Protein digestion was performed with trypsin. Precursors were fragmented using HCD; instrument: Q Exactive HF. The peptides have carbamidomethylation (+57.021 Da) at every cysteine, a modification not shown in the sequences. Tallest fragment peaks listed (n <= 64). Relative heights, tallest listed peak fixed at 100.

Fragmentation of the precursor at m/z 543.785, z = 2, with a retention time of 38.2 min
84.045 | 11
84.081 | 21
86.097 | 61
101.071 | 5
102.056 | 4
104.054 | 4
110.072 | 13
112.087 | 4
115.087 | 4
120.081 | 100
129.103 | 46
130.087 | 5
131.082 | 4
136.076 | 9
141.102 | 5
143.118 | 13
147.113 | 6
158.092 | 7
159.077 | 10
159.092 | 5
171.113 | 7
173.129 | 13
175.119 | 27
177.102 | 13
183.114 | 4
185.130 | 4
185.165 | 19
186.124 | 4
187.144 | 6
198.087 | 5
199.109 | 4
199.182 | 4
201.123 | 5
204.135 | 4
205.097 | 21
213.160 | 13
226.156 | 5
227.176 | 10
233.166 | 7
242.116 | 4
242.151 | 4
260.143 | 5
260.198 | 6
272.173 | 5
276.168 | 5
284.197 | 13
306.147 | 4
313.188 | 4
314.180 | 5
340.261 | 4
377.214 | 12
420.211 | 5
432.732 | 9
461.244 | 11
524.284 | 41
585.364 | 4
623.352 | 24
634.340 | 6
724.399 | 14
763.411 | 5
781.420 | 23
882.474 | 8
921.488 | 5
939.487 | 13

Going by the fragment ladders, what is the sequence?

Precursor m/z 543.785 at 2+ works out to 1085.555 Da neutral mass.

The y-ion series, read from the C-terminus, with a start of 19.018 (water plus a proton):
y1 175.119: +156.101 = R
y2 276.168: +101.049 = T
y3 377.214: +101.046 = T
y4 524.284: +147.070 = F
y5 623.352: +99.068 = V
y6 724.399: +101.047 = T
y7 781.420: +57.021 = G
y8 882.474: +101.054 = T
y9 939.487: +57.013 = G
MH+ minus the last y ion: 147.08 = F

b ladder from the N-terminus, baseline proton = 1.007:
b2 205.097: +204.090 = possibly F + G (order not shown)
b3 306.147: +101.050 = T

The assignment is FGTGTVFTTR, and calculation gives its mass as 1085.551 Da.

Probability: 0.99
Ion assignments:
112.087: immonium R-NH3
120.081: immonium F
131.082: internal GT-CO
158.092: y1-NH3
159.077: internal GT
173.129: internal TV-CO
175.119: y1
177.102: a2
183.114: internal TV-H2O
201.123: internal TV
205.097: b2
276.168: y2
306.147: b3
377.214: y3
432.732: y8-H2O^2
461.244: y9-H2O^2
524.284: y4
623.352: y5
724.399: y6
763.411: y7-H2O
781.420: y7
882.474: y8
921.488: y9-H2O
939.487: y9